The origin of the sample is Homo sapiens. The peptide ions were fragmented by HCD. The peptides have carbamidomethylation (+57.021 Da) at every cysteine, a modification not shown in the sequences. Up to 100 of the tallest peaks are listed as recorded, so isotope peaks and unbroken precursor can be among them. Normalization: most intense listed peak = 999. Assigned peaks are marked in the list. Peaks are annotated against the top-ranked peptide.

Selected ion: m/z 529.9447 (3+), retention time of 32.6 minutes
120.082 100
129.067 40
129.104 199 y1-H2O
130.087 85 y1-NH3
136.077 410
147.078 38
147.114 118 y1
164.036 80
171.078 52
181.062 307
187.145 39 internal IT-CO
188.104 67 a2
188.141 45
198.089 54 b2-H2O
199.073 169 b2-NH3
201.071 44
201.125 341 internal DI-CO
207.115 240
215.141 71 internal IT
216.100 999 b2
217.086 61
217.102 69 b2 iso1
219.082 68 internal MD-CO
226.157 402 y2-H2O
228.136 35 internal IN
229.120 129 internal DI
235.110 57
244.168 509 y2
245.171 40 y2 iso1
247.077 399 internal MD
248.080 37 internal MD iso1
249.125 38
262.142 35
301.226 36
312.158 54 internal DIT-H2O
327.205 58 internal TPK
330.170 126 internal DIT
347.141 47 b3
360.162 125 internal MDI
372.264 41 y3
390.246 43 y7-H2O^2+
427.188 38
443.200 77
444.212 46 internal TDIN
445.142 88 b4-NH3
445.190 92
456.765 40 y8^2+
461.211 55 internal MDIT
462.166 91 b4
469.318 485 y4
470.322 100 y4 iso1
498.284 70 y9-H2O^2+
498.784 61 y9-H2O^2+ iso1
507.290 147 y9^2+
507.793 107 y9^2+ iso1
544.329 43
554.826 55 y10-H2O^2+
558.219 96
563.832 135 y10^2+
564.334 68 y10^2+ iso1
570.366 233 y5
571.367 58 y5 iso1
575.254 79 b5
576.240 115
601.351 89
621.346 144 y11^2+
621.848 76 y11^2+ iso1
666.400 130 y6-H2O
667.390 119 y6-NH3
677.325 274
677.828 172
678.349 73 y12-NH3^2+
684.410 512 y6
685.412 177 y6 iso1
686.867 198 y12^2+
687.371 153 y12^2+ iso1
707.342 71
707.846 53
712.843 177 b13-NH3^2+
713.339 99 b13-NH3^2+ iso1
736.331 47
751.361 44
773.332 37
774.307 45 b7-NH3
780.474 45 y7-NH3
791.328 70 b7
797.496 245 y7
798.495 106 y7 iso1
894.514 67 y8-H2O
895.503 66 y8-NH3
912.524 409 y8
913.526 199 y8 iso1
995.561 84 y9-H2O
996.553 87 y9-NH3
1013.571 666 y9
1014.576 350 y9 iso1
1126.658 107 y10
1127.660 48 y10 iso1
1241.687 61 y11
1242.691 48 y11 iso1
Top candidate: SQMDITDINTPKPK 99%
Monoisotopic mass: 1586.7974 Da; Matched intensity: 79%; Bond coverage: 12 of 13; Protein match: Neprilysin (MME, P08473); Protein's organism: Homo sapiens; Residues whose order the peaks leave open: S1-Q2